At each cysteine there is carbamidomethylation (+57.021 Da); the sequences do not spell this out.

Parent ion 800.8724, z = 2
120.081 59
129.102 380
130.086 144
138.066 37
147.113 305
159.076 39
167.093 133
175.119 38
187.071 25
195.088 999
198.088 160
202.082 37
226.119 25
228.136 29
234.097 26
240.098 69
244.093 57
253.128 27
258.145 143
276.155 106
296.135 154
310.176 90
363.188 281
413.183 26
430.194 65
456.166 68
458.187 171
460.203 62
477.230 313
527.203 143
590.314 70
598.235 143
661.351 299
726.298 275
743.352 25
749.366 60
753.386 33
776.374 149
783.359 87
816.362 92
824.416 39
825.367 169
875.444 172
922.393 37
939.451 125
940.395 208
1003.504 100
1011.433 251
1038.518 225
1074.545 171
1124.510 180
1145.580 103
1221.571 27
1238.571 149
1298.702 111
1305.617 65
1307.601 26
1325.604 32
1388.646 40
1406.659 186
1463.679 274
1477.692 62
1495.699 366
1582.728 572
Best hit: HGTCAAQVDALNSEK, 0.99
Mods: only the fixed ones
Elemental formula: C64H105N21O25S
Calculated mass: 1599.7311 Da
Precursor error: -0.5 ppm
Matched intensity: 68%
Bond coverage: 14 of 14
From protein: Ribonuclease T2-B (Rnaset2b, C0HKG6)
Protein positions: 122-136
Protein's organism: Mus musculus
Precursor neutral mass: 1599.730 Da
Order not fixed by the main ion series: none
Fragment ions: 147.113 = y1 +K; 276.155 = y2 +E; 363.188 = y3 +S; 477.230 = y4 +N; 590.314 = y5 +L; 661.351 = y6 +A; 776.374 = y7 +D; 875.444 = y8 +V; 1003.504 = y9 +Q; 1074.545 = y10 +A; 1145.580 = y11 +A; 1305.617 = y12 +C; 1406.659 = y13 +T; 1463.679 = y14 +G; 195.088 = b2 +HG; 296.135 = b3 +T; 456.166 = b4 +C; 527.203 = b5 +A; 598.235 = b6 +A; 726.298 = b7 +Q; 825.367 = b8 +V; 413.183 = b8^2; 940.395 = b9 +D; 1011.433 = b10 +A; 1124.510 = b11 +L; 129.102 = y1-H2O; 130.086 = y1-NH3; 258.145 = y2-H2O; 460.203 = y4-NH3; 1388.646 = y13-H2O; 167.093 = a2; 159.076 = int(GT); 187.071 = int(DA); 202.082 = int(NS); 228.136 = int(QV)

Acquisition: The sample derives from Mus musculus. Enzyme used for proteolysis: trypsin. Spectra were acquired on timsTOF. Note that fragments of known charge are reported as if singly charged.